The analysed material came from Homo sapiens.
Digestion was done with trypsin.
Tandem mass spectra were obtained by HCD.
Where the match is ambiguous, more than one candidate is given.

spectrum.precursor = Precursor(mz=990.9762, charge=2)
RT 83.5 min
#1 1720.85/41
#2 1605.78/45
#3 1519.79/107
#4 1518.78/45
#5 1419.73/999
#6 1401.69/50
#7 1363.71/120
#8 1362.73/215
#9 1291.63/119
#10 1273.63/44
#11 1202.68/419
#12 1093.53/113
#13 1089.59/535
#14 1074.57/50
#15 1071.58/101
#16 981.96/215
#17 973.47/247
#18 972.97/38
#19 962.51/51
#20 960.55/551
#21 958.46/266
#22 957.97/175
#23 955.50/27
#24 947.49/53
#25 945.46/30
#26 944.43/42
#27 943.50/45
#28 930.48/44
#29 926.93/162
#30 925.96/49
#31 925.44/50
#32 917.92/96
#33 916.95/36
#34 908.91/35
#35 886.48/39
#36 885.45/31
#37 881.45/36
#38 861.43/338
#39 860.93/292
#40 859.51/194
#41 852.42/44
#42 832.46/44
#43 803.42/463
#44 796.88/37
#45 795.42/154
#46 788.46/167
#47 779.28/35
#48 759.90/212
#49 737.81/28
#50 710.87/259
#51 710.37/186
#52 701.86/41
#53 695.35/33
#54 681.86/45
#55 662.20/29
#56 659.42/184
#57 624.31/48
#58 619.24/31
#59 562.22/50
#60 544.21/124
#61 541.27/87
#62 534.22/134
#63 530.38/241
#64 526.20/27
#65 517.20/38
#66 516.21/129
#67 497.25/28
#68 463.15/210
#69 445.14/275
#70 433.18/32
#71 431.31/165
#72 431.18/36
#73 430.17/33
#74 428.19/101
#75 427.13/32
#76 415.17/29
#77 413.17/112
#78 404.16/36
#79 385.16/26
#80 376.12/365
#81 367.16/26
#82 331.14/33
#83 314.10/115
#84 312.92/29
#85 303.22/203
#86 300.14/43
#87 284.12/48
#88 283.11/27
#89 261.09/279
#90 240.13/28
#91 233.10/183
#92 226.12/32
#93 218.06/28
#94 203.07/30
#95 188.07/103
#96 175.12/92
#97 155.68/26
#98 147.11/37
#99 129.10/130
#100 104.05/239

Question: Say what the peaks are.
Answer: 147.11 [y1], 303.22 [y2], 431.31 [y3], 530.38 [y4], 659.42 [y5], 788.46 [y6], 859.51 [y7], 960.55 [y8], 1089.59 [y9], 1202.68 [y10], 1362.73 [y11], 681.86 [y11^2], 1419.73 [y12], 710.37 [y12^2], 1518.78 [y13], 759.90 [y13^2], 803.42 [y14^2], 1720.85 [y15], 860.93 [y15^2], 925.44 [y16^2], 261.09 [b2], 376.12 [b3], 463.15 [b4], 562.22 [b5], 619.24 [b6], 779.28 [b7], 917.92 [b16^2], 129.10 [y1-H2O], 1071.58 [y9-H2O], 701.86 [y12-NH3^2], 852.42 [y15-NH3^2], 916.95 [y16-NH3^2], 445.14 [b4-H2O], 544.21 [b5-H2O], 908.91 [b16-H2O^2], 233.10 [a2], 534.22 [a5], 981.96 [precursor-H2O^2], 203.07 [internal DS], 218.06 [internal GC[Carbamidomethyl]], 331.14 [internal GC[Carbamidomethyl]L], 404.16 [internal SVGC[Carbamidomethyl]], 431.18 [internal EDSV], 104.05 [immonium M], 710.87 [y12^2 M+1], 861.43 [y15^2 M+1]

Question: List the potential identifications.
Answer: MEDSVGC[Carbamidomethyl]LETAEEVKRK
Match confidence: 99%